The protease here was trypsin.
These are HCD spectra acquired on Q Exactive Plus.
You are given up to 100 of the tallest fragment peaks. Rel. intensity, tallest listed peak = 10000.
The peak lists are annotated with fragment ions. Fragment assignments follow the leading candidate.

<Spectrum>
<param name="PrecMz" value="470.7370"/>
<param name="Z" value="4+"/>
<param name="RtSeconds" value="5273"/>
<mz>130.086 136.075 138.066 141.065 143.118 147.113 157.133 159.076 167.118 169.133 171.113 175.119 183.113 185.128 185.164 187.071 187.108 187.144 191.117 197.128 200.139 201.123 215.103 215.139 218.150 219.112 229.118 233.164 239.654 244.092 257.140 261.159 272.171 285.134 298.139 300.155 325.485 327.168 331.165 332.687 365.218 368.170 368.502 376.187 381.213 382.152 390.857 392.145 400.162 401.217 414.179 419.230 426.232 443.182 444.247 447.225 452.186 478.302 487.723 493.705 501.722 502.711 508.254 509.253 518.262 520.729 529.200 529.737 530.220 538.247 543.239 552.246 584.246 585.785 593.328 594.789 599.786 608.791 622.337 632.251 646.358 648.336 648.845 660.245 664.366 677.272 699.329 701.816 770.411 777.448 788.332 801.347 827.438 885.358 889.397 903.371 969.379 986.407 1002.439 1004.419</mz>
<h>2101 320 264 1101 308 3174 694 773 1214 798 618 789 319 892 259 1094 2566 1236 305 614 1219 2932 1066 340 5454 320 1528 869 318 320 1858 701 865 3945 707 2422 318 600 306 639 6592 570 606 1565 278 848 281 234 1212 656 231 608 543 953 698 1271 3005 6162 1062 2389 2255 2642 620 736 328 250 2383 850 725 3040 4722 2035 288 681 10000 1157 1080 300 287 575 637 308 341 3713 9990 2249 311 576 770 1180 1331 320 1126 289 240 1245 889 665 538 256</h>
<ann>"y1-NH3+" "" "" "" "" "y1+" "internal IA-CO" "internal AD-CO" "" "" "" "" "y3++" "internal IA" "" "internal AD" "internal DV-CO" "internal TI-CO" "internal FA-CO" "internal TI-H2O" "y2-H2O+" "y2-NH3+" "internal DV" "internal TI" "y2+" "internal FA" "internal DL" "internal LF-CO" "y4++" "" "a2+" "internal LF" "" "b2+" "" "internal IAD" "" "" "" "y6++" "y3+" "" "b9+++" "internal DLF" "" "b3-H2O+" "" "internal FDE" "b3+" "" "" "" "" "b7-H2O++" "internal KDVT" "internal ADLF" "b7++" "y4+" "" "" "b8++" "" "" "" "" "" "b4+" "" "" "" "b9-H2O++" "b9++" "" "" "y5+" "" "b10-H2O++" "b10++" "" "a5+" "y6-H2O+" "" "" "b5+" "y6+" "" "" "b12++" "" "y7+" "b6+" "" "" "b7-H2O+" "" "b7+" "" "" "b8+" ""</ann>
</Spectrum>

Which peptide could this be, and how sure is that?
- HFDEMKDVTIADLFAK, very strong

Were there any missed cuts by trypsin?
Missed cleavage count: 1; located after K6.